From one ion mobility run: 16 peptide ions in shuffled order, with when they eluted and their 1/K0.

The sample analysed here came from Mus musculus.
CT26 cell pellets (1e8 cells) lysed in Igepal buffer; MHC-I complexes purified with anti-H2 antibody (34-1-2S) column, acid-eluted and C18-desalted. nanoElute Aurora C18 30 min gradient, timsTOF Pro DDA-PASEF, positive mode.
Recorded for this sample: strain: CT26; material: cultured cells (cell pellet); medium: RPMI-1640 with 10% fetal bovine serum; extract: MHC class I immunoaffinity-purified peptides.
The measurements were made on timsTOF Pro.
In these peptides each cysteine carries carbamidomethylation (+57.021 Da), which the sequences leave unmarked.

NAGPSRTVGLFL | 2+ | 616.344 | 22.9 min | 0.930
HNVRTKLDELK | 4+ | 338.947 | 9.2 min | 0.718
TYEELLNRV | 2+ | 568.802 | 20.3 min | 0.917
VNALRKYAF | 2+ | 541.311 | 14.2 min | 0.925
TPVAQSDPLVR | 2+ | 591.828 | 14.8 min | 0.918
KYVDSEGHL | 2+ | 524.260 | 10.4 min | 0.906
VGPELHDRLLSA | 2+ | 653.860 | 17.1 min | 0.964
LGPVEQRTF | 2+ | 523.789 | 15.5 min | 0.853
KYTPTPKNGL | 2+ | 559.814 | 9.9 min | 0.902
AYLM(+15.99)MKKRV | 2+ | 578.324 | 9.5 min | 0.951
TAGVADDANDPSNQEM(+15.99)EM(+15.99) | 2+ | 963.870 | 13.9 min | 1.129
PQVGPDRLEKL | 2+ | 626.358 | 14.8 min | 0.961
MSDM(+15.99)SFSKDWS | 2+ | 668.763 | 17.1 min | 0.962
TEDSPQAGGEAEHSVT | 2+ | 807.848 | 10.9 min | 1.043
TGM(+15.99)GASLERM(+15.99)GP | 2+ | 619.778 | 10.8 min | 0.927
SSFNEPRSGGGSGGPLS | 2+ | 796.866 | 13.8 min | 1.056